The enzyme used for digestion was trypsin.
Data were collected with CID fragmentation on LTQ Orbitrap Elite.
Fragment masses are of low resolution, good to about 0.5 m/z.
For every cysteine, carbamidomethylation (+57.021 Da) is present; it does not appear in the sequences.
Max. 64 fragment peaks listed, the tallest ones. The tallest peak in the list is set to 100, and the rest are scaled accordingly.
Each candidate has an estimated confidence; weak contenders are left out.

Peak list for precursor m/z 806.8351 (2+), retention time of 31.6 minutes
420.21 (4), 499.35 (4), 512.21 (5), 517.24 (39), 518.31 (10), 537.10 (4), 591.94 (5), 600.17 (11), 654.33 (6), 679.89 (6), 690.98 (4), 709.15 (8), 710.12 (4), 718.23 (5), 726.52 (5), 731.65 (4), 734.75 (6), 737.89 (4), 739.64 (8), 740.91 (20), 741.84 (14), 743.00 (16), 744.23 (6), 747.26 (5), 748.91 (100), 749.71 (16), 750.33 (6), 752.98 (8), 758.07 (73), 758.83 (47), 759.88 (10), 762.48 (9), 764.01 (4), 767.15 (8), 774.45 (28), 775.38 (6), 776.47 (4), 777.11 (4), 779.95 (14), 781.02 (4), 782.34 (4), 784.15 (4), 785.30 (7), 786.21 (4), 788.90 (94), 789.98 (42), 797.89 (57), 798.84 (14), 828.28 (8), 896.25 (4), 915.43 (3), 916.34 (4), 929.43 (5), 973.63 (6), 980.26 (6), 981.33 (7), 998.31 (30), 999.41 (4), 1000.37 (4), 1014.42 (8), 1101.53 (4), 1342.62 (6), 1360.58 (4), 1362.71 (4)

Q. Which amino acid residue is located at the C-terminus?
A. Arginine, symbol R.

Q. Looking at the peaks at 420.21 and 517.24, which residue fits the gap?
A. gap=97.03; residue=proline (P); residue mass=97.05

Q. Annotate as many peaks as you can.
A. 420.21 y4; 517.24 y5 +P; 785.30 y7 +ST(ph); 1014.42 y9 +TQ; 1101.53 y10 +S; 1360.58 y13 +TSA; 512.21 b5; 828.28 b8 +STQ; 915.43 b9 +S; 600.17 y6-H3PO4; 896.25 y8-NH3; 916.34 y9-H3PO4; 1342.62 y13-H2O; 998.31 b10-H3PO4; 758.07 precursor-H3PO4++; 797.89 precursor-H2O++; 518.31 y5 isotope; 786.21 y7 isotope; 999.41 b10-H3PO4 isotope

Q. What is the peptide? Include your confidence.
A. HDTSASTQST(ph)PASSR
Confidence: highly likely, 90%

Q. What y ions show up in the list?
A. y4, y5, y7, y9, y10 and y13.